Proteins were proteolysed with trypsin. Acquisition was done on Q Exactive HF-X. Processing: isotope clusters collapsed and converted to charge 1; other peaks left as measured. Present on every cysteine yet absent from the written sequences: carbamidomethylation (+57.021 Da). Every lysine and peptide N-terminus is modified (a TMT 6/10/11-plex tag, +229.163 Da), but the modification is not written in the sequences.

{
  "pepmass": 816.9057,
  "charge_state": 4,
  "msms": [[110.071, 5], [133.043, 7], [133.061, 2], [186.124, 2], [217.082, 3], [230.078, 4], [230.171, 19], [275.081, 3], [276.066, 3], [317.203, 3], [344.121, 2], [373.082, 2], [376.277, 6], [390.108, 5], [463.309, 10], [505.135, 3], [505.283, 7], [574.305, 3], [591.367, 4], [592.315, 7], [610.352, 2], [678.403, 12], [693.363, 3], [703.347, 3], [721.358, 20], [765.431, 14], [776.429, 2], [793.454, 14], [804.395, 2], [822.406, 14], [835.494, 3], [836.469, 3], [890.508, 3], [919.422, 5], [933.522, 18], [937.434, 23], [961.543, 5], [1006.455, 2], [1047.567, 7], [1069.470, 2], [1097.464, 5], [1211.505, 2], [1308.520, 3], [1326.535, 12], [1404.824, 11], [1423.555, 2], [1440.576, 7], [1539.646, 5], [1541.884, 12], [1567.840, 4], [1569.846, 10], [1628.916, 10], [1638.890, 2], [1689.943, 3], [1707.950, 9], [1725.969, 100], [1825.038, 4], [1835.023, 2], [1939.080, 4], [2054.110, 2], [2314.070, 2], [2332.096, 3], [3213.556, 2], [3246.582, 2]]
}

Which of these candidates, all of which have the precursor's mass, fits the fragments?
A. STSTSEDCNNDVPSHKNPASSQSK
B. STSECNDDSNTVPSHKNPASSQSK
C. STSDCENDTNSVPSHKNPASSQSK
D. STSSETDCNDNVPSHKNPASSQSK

Option: D; peptide: STSSETDCNDNVPSHKNPASSQSK. Matched b and y ions stand at 24 for A, 18 for B, 18 for C and 27 for D.

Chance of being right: 99%
Assigned peaks:
376.277	y1
463.309	y2
591.367	y3
678.403	y4
765.431	y5
836.469	y6
933.522	y7
1047.567	y8
1404.824	y9
1541.884	y10
1628.916	y11
1725.969	y12
1825.038	y13
1939.080	y14
2054.110	y15
317.203	b1
505.283	b3
592.315	b4
721.358	b5
822.406	b6
937.434	b7
1097.464	b8
1211.505	b9
1326.535	b10
1440.576	b11
1539.646	b12
2332.096	b17
1707.950	y12-H2O
574.305	b4-H2O
703.347	b5-H2O
804.395	b6-H2O
919.422	b7-H2O
1308.520	b10-H2O
1423.555	b11-NH3
2314.070	b17-H2O
693.363	a5
1069.470	a8
217.082	internal-SE
230.078	internal-ND
275.081	internal-CN
276.066	internal-DC
344.121	internal-NDN
390.108	internal-DCN
505.135	internal-DCND
793.454	internal-PSHKN
890.508	internal-PSHKNP
110.071	Imm-H
133.043	Imm-C(cam)
230.171	cleaved tag